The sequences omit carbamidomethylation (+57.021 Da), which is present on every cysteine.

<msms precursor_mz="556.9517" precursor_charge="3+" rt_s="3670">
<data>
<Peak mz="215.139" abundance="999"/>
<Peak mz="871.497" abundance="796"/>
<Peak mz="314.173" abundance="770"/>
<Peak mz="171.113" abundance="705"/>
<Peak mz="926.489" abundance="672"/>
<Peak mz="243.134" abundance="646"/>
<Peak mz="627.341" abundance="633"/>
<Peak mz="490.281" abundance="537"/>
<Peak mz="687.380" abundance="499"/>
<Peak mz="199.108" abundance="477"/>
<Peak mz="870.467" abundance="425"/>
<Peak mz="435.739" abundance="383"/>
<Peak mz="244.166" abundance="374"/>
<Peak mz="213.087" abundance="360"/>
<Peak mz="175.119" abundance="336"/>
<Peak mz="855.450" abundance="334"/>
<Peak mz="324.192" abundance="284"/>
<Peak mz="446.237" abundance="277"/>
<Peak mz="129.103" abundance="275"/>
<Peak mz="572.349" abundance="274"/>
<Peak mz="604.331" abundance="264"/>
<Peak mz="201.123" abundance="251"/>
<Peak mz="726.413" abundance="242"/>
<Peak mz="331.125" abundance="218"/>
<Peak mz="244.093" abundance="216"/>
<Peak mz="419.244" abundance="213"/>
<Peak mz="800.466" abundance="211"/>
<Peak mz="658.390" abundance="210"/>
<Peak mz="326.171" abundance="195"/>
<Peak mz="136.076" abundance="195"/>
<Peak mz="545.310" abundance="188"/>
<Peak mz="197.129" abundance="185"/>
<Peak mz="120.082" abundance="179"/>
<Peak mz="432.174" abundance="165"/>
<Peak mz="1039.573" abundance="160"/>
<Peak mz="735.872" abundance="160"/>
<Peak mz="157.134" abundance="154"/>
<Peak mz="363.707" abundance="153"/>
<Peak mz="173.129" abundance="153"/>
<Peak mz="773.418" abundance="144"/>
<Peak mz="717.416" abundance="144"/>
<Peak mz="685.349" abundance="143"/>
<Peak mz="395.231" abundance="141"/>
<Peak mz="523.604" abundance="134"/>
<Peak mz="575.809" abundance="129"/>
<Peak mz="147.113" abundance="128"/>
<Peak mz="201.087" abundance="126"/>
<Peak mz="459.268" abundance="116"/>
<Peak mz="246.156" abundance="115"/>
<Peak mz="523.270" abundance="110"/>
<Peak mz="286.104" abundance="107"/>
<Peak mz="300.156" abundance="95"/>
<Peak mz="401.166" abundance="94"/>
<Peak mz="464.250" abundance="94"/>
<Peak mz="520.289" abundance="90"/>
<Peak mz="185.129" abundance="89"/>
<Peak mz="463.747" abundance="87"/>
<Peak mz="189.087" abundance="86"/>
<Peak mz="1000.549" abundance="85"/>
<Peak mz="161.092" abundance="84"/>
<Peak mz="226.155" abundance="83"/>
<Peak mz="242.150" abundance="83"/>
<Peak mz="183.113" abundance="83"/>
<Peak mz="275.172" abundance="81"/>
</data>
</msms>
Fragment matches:
- y1, 175.12
- y3, 419.24
- y4, 490.28
- y5, 627.34
- y5^2+, 314.17
- y6, 726.41
- y6^2+, 363.71
- y7, 855.45
- y8, 926.49
- y8^2+, 463.75
- y9, 1039.57
- y9^2+, 520.29
- y12^2+, 685.35
- y13^2+, 735.87
- y14^3+, 523.27
- b2, 199.11
- b3, 300.16
- y10-NH3^2+, 575.81
- a2, 171.11
- int SDQ, 331.13
- int PTSD, 401.17
- int TSDQ, 432.17
- y8^2+ isotope, 464.25
- y14^3+ isotope, 523.60
Leading candidate: TPTSDQIAEVHALMR - 0.99
Theoretical neutral mass: 1667.8301 Da
Matched intensity: 41%
Bonds covered: 11 of 14
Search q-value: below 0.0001
Organism: Paracoccus denitrificans
Precursor neutral mass: 1667.833 Da

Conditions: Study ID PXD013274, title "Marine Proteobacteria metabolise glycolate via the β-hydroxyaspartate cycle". The material is from Paracoccus denitrificans PD1222. Proteolytic enzyme: trypsin. MS instrument: Q Exactive.